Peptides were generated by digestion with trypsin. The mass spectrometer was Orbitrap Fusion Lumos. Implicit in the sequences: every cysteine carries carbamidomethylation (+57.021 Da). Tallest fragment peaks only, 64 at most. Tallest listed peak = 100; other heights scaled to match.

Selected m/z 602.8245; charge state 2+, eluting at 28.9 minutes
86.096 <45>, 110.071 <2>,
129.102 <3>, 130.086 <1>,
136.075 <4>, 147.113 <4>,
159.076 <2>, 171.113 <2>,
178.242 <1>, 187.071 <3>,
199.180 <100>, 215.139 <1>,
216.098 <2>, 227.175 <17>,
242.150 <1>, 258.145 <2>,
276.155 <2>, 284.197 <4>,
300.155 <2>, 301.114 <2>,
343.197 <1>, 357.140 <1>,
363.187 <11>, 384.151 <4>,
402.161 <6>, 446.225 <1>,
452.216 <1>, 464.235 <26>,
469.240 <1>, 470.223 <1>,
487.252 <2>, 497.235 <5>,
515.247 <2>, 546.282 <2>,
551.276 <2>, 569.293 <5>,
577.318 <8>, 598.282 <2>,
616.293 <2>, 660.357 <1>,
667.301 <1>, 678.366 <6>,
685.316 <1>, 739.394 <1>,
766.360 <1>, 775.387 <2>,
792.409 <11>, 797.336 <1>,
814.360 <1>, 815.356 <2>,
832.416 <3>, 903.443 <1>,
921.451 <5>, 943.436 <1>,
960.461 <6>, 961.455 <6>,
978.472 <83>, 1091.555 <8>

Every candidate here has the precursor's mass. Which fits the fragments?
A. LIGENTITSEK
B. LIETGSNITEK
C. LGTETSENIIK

A, sequence LIGENTITSEK. Matching b and y ions: 13 for A, 6 for B and 4 for C.

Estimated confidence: very strong
Matched peaks:
| m/z | ion |
|---|---|
| 86.096 | Imm-L/I |
| 129.102 | y1-18 |
| 130.086 | y1-17 |
| 147.113 | y1 |
| 159.076 | internal-GE-28 |
| 171.113 | internal-IG |
| 187.071 | internal-GE |
| 199.180 | a2 |
| 215.139 | internal-TI |
| 216.098 | internal-NT |
| 227.175 | b2 |
| 258.145 | y2-18 |
| 276.155 | y2 |
| 284.197 | b3 |
| 300.155 | internal-IGE |
| 301.114 | internal-GEN |
| 363.187 | y3 |
| 402.161 | internal-GENT |
| 446.225 | y4-18 |
| 464.235 | y4 |
| 546.282 | y10^2 |
| 577.318 | y5 |
| 660.357 | y6-18 |
| 678.366 | y6 |
| 775.387 | y7-17 |
| 792.409 | y7 |
| 903.443 | y8-18 |
| 921.451 | y8 |
| 960.461 | y9-18 |
| 961.455 | y9-17 |
| 978.472 | y9 |
| 1091.555 | y10 |